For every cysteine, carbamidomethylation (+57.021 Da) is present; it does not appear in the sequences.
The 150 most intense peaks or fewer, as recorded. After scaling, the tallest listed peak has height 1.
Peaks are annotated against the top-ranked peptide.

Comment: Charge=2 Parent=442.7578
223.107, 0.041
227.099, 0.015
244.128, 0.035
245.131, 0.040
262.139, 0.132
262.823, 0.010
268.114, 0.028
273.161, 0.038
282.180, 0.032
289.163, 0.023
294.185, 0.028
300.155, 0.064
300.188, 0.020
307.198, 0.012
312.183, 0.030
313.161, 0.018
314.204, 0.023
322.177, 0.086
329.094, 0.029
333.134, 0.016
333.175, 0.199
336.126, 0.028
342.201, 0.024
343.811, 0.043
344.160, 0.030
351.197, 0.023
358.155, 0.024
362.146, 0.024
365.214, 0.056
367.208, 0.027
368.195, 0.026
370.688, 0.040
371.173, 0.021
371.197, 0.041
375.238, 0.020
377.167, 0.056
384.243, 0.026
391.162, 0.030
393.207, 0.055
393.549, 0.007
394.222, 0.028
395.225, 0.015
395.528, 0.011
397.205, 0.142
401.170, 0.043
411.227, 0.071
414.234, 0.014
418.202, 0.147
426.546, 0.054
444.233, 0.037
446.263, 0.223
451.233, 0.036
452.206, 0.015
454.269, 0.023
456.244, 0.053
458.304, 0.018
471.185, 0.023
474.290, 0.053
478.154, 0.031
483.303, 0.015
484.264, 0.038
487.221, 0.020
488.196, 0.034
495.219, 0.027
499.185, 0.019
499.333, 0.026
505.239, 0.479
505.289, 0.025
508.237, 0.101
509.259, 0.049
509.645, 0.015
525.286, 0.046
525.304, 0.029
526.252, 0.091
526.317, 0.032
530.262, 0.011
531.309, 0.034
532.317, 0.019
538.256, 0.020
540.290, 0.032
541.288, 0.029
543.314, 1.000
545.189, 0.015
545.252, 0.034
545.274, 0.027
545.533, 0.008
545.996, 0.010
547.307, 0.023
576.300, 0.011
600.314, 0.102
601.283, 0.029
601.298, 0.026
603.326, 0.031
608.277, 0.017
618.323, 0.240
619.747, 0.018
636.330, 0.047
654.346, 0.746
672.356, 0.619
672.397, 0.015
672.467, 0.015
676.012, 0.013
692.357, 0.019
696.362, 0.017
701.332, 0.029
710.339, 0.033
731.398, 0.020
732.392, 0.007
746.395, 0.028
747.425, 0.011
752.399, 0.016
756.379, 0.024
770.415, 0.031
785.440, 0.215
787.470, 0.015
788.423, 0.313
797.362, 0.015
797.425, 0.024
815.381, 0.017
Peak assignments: y2 (262.139); y3 (333.175); y4 (446.263); y5 (543.314); y6 (672.356); y7 (785.440); b3 (342.201); y2-18 (244.128); y5-18 (525.304); y6-18 (654.346); a3 (314.204); int(PLA) (282.180); int(LAD) (300.155); int(PLAD) (397.205)
Assignment: VIEPLADK
Assignment confidence: 0.99
Close rivals: none found
Mods: none; Precursor mass error: -0.5 ppm; Cleavages seen: 6 of 7; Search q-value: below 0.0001; Protein: Electron transfer flavoprotein subunit alpha (CCNA_00763, A0A0H3C7R1); Location: 211-218; Species: Caulobacter vibrioides

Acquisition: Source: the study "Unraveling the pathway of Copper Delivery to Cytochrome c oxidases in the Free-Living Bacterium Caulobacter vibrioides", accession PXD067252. The biological material was derived from Caulobacter vibrioides NA1000. Experimental condition: strain: NA1000; material: whole cells. Enzyme: trypsin. MS/MS acquired on timsTOF Pro.